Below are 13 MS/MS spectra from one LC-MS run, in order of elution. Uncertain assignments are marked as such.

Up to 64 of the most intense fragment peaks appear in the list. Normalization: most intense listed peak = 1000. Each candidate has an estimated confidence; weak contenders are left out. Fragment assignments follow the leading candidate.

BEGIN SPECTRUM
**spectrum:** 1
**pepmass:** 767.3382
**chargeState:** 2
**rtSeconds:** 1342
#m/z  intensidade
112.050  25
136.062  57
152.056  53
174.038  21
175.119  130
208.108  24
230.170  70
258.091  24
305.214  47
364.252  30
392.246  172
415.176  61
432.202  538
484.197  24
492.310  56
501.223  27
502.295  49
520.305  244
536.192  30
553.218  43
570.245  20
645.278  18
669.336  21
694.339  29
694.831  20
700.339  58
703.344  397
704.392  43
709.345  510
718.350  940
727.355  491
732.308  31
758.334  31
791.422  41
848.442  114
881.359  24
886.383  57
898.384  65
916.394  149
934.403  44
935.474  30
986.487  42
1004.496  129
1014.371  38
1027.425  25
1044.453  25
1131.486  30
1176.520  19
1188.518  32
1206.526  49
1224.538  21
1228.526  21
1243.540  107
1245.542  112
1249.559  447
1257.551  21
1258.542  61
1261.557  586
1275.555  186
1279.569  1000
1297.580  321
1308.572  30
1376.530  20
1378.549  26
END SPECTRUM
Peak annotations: y1 at 175.119, y3 at 432.202, y9 at 1014.371, b1 at 392.246, b2 at 520.305, b4 at 704.392, b5 at 791.422, b6 at 848.442, b7 at 935.474, y3-NH3 at 415.176, y4-H3PO4 at 501.223, y6-H3PO4 at 645.278, y7-H3PO4 at 732.308, y9-H3PO4 at 916.394, y10-H3PO4 at 1044.453, b2-H2O at 502.295, b8-H3PO4 at 1004.496, a1 at 364.252, a2 at 492.310, precursor-H3PO4++ at 718.350, precursor-H2O++ at 758.334, PC[Carbamidomethyl] internal at 258.091, intact tag at 305.214
What it could be:
  [TMTpro]-SQPSSGSS[Phospho]PC[Carbamidomethyl]R: 99%

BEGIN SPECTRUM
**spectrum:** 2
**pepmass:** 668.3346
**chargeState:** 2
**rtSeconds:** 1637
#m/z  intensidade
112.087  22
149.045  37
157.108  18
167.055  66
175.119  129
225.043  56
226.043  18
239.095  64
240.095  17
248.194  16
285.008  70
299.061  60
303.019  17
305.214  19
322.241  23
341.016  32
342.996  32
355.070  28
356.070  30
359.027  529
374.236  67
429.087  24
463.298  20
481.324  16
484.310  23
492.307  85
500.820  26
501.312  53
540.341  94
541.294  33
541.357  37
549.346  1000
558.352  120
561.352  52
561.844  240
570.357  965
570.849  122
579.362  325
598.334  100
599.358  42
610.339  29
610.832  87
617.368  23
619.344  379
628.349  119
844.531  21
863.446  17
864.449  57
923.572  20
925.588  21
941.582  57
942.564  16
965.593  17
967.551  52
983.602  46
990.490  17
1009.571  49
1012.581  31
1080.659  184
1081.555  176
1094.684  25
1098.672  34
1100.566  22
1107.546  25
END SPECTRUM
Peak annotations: y1 at 175.119, y4 at 541.357, y6 at 864.449, y1-H2O at 157.108, precursor-H3PO4++ at 619.344, imm R-NH3 at 112.087, intact tag at 305.214
What it could be:
  [TMTpro]-S[Phospho]RS[Phospho]PIRR: 25%
  [TMTpro]-S[Phospho]RS[Phospho]PLRR: 25%

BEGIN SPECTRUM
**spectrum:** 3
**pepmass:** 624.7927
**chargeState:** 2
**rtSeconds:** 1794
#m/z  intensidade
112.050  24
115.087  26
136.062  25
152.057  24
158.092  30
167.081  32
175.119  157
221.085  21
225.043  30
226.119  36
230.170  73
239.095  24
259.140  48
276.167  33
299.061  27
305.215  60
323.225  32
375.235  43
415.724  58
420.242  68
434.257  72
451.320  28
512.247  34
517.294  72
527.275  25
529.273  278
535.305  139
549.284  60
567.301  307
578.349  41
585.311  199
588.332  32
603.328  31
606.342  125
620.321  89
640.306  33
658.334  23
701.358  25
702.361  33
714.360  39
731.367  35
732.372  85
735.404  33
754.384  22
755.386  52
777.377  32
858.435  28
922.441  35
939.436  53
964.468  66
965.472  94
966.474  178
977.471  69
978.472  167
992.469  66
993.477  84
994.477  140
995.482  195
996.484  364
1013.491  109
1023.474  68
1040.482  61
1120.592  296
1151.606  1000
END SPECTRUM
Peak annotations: y1 at 175.119, y2 at 276.167, y3 at 375.235, b1 at 420.242, b2 at 549.284, b3 at 620.321, y1-NH3 at 158.092, y2-NH3 at 259.140, y7-H3PO4 at 731.367, intact tag at 305.215
What it could be:
  [TMTpro]-DEAS[Phospho]SVTR: 45%
  [TMTpro]-DEASS[Phospho]VTR: 45%

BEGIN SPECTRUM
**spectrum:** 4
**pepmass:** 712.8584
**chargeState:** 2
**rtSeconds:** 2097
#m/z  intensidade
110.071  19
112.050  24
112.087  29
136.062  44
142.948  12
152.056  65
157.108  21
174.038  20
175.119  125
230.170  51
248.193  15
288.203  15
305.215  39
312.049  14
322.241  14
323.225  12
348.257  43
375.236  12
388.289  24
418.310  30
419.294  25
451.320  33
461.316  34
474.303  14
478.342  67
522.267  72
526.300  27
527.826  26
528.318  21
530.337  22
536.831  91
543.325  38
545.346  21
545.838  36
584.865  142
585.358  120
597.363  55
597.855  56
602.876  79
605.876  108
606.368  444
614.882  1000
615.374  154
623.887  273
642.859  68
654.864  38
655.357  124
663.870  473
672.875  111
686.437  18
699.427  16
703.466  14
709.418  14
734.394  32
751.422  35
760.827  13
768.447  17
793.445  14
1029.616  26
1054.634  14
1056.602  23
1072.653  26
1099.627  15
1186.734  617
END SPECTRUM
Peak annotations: y1 at 175.119, y2 at 288.203, y3 at 375.236, y4 at 474.303, b1 at 461.316, y1-H2O at 157.108, y5-H3PO4 at 543.325, y6-H3PO4 at 699.427, b2-H3PO4 at 530.337, b3-H3PO4 at 686.437, precursor-H3PO4++ at 663.870, imm R-NH3 at 112.087, intact tag at 305.215
What it could be:
  [TMTpro]-RS[Phospho]RS[Phospho]VSLR: 90%

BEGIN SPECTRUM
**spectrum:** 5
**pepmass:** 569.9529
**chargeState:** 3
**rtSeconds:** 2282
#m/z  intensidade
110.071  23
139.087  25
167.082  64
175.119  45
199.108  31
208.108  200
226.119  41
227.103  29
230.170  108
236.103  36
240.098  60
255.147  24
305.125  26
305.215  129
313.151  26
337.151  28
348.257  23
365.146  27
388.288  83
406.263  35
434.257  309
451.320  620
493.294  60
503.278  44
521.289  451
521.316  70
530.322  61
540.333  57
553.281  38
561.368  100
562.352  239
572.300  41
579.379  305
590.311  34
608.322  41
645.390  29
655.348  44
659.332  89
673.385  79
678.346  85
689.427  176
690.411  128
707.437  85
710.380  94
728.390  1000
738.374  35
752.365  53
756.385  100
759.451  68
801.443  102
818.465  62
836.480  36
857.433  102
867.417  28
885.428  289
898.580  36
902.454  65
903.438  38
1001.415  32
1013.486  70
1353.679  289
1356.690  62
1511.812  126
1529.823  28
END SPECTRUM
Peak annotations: y1 at 451.320, y2 at 579.379, y3 at 707.437, y4 at 836.480, b1 at 434.257, b2 at 521.289, b3 at 608.322, b6 at 1001.415, y2-H2O at 561.368, y2-NH3 at 562.352, y3-H2O at 689.427, y3-NH3 at 690.411, y4-H2O at 818.465, b2-H2O at 503.278, b3-H2O at 590.311, b6-H3PO4 at 903.438, a1 at 406.263, a2 at 493.294, intact tag at 305.215
What it could be:
  [TMTpro]-ESSS[Phospho]PEQQK[TMTpro]: 99%

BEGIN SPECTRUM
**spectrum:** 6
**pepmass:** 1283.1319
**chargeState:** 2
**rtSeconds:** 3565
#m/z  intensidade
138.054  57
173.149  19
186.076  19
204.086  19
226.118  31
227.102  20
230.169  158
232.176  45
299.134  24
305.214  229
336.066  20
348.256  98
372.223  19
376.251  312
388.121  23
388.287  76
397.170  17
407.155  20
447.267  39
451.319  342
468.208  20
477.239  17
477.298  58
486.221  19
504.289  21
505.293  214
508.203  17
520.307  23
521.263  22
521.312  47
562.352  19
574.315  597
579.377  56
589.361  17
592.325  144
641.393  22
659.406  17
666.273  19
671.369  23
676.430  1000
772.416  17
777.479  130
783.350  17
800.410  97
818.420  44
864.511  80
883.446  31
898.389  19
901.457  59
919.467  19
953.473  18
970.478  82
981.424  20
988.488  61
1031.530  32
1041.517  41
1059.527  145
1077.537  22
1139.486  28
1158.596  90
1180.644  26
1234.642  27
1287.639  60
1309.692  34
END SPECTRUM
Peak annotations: y1 at 451.319, y2 at 579.377, y3 at 676.430, y4 at 777.479, y5 at 864.511, y8 at 1180.644, y9 at 1309.692, b1 at 376.251, b2 at 505.293, b5 at 898.389, y2-NH3 at 562.352, y3-NH3 at 659.406, b3-H3PO4 at 574.315, b4-H3PO4 at 671.369, b5-H3PO4 at 800.410, b6-H3PO4 at 901.457, b6-H2O at 981.424, b7-H3PO4 at 988.488, b8-H3PO4 at 1059.527, b8-H2O at 1139.486, b9-H3PO4 at 1158.596, b10-H3PO4 at 1287.639, a1 at 348.256, a2 at 477.298, PQ internal at 226.118, PE internal at 227.102, PETSA internal at 486.221, intact tag at 305.214
What it could be:
  [TMTpro]-AES[Phospho]PETSAVESTQSTPQK[TMTpro]: 65%
  [TMTpro]-AESPETS[Phospho]AVESTQSTPQK[TMTpro]: 25%

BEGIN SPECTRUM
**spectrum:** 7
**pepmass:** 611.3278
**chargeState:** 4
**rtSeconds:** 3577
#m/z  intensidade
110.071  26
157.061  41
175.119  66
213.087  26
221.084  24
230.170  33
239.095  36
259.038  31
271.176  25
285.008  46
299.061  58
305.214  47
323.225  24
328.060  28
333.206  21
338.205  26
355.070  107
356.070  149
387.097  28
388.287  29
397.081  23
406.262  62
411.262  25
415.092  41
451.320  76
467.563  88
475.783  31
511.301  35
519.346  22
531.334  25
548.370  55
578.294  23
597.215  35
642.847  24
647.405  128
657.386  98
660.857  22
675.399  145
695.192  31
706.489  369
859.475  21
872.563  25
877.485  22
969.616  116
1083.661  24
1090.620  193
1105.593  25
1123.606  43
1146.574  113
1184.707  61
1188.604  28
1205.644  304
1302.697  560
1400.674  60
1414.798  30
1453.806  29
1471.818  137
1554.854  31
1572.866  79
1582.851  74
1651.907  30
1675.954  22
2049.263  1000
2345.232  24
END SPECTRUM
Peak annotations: y1 at 175.119, y5 at 872.563, y6 at 969.616, y7 at 1083.661, y8 at 1184.707, y10 at 1414.798, y11 at 1471.818, y12 at 1572.866, b1 at 406.262, b2 at 519.346, y11-H2O at 1453.806, y12-H2O at 1554.854, y13-H2O at 1651.907, b4-H3PO4 at 675.399, intact tag at 305.214
What it could be:
  [TMTpro]-TLSS[Phospho]PTGTETNPPK[TMTpro]APR: 70%
  [TMTpro]-TLS[Phospho]SPTGTETNPPK[TMTpro]APR: 25%

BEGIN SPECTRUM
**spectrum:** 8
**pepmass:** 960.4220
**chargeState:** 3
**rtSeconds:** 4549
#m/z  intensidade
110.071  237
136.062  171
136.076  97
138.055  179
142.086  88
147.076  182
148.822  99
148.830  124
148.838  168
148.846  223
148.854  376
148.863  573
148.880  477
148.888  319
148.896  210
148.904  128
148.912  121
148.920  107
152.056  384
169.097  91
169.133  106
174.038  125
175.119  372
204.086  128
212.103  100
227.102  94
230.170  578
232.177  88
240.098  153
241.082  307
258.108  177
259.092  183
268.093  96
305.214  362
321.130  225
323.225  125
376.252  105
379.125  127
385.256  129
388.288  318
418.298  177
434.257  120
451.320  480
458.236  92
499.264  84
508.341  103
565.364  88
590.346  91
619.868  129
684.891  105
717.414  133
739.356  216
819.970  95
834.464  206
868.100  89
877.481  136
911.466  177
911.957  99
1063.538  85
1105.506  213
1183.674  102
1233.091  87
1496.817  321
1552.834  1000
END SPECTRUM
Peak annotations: nothing assigned
What it could be: no confident match

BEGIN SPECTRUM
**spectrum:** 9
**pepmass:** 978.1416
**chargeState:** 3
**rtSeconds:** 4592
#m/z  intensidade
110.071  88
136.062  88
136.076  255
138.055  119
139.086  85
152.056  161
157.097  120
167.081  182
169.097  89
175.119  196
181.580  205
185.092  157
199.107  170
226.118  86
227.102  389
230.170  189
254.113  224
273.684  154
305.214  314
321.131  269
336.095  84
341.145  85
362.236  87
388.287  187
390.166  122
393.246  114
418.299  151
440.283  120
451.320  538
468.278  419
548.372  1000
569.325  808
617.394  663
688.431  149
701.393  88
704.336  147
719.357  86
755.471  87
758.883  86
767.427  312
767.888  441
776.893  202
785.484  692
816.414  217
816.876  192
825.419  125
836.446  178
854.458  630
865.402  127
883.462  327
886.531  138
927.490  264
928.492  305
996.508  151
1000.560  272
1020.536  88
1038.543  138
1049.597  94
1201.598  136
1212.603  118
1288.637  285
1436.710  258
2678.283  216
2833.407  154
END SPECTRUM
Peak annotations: y1 at 451.320, y2 at 548.372, y5 at 883.462, b1 at 468.278, b2 at 569.325, b4 at 767.427, b5 at 854.458, b7 at 1038.543, b8 at 1201.598, b9 at 1288.637, y3-H3PO4 at 617.394, y4-H3PO4 at 688.431, y5-H3PO4 at 785.484, y5-H3PO4++ at 393.246, y6-H3PO4 at 886.531, y7-H3PO4 at 1049.597, b5-H2O at 836.446, b7-H2O at 1020.536, a1 at 440.283, SP-CO internal at 157.097, SP-H2O internal at 167.081, PA internal at 169.097, SP internal at 185.092, TP internal at 199.107, PE internal at 227.102, PAS[Phospho] internal at 336.095, PEY internal at 390.166, imm Y at 136.076, intact tag at 305.214
What it could be:
  [TMTpro]-YTPTSPSYSPSSPEYTPAS[Phospho]PK[TMTpro]: 99%

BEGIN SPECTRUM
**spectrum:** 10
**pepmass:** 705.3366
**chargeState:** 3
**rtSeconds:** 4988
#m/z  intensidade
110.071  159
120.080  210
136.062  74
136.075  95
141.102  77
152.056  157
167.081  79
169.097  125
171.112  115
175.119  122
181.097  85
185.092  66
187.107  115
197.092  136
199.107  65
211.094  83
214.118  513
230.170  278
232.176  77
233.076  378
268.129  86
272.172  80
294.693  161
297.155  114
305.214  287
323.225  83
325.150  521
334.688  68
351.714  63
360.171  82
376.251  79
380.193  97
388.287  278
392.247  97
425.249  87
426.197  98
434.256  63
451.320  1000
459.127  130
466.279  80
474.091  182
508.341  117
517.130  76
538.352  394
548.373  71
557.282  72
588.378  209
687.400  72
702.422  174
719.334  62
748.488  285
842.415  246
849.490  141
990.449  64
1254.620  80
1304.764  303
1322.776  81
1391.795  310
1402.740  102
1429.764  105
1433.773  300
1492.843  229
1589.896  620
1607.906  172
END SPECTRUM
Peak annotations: y1 at 451.320, y2 at 588.378, y2++ at 294.693, y3 at 702.422, y3++ at 351.714, y4 at 849.490, y4++ at 425.249, b1 at 392.247, imm H at 110.071, imm F at 120.080, intact tag at 305.214
What it could be:
  [TMTpro]-SS[Phospho]M[Oxidation]EMEGIFNHK[TMTpro]: 50%
  [TMTpro]-SS[Phospho]MEM[Oxidation]EGIFNHK[TMTpro]: 40%

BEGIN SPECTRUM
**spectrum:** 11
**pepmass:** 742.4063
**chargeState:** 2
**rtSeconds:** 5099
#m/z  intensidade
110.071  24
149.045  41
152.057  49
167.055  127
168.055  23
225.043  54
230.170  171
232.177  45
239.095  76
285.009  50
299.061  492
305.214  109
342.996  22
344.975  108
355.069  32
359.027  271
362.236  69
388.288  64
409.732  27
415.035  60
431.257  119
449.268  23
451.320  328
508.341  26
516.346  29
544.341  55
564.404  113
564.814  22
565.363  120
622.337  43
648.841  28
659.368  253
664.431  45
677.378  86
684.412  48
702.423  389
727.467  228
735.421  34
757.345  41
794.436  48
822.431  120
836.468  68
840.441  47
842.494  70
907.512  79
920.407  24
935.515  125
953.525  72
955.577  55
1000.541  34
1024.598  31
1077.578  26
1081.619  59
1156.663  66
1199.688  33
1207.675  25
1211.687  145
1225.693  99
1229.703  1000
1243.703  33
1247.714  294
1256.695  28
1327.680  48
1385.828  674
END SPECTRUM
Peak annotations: y1 at 451.320, y2 at 564.404, y3 at 727.467, y4 at 842.494, y5 at 955.577, b1 at 362.236, b4 at 757.345, b5 at 920.407, y6-H3PO4 at 1024.598, b2-H3PO4 at 431.257, b3-H3PO4 at 544.341, b4-H3PO4 at 659.368, b5-H3PO4 at 822.431, b6-H3PO4 at 935.515, intact tag at 305.214
What it could be:
  [TMTpro]-GS[Phospho]LDYLK[TMTpro]: 99%

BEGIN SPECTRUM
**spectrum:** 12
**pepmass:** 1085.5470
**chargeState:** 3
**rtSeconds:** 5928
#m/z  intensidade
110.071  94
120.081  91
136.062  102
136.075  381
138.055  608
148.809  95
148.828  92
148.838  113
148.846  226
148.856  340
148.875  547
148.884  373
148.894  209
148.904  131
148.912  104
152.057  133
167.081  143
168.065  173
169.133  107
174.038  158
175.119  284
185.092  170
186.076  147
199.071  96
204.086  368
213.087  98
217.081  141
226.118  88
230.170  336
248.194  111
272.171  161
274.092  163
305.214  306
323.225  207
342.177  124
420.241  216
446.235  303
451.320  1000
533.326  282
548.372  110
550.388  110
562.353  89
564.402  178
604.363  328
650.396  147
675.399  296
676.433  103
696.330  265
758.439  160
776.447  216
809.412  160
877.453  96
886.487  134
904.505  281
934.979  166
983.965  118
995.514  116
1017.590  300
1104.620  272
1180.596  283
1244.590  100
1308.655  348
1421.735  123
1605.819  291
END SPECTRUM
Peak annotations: y1 at 175.119, y4 at 446.235, y6 at 696.330, y7 at 809.412, y9 at 995.514, y11 at 1180.596, y12 at 1308.655, y13 at 1421.735, y15 at 1605.819, y18++ at 983.965, b1 at 420.241, b2 at 533.326, b3 at 604.363, b4 at 675.399, b5 at 776.447, b6 at 904.505, b7 at 1017.590, b8 at 1104.620, y3-NH3 at 342.177, y18-H3PO4++ at 934.979, b5-H2O at 758.439, b6-H2O at 886.487, SP-H2O internal at 167.081, SP internal at 185.092, imm Y at 136.075, intact tag at 305.214
What it could be:
  [TMTpro]-DLAATQISPSPPS[Phospho]PSIQGQSVLSYSPSR: 90%

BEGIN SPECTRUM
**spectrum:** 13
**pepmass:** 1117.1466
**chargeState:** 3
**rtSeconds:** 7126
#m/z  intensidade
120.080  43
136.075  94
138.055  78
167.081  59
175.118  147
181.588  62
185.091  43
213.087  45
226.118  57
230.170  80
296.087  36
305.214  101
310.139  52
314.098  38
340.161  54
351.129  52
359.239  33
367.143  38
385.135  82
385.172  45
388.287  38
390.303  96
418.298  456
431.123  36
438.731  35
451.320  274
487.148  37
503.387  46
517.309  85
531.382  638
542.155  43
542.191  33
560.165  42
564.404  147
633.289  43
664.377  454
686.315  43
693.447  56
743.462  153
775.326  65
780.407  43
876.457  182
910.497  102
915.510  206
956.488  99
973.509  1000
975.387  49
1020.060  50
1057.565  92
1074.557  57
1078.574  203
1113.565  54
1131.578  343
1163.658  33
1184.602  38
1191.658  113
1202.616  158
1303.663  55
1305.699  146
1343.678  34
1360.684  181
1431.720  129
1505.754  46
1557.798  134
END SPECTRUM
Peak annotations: y1 at 451.320, y2 at 564.404, y3 at 693.447, y5 at 910.497, y6 at 1057.565, y14++ at 1020.060, y10-H2O at 1557.798, b4-H2O at 487.148, imm F at 120.080, imm Y at 136.075, intact tag at 305.214
What it could be:
  [Acetyl]-MEDSM[Oxidation]DMDMS[Phospho]PLRPQNYLFGC[Carbamidomethyl]ELK[TMTpro]: 45%
  [Acetyl]-MEDS[Phospho]M[Oxidation]DMDMSPLRPQNYLFGC[Carbamidomethyl]ELK[TMTpro]: 15%
  [Acetyl]-MEDS[Phospho]MDM[Oxidation]DMSPLRPQNYLFGC[Carbamidomethyl]ELK[TMTpro]: 15%
  [Acetyl]-MEDS[Phospho]MDMDM[Oxidation]SPLRPQNYLFGC[Carbamidomethyl]ELK[TMTpro]: 15%

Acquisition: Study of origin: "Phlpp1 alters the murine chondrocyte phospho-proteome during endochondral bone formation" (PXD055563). Sample source (organism): Mus musculus. Sample details: material: chondrocytes; extract: phosphopeptide enriched (Fe-NTA); fraction: 10. Peptides were produced with trypsin as the protease. MS used: Orbitrap Fusion Lumos.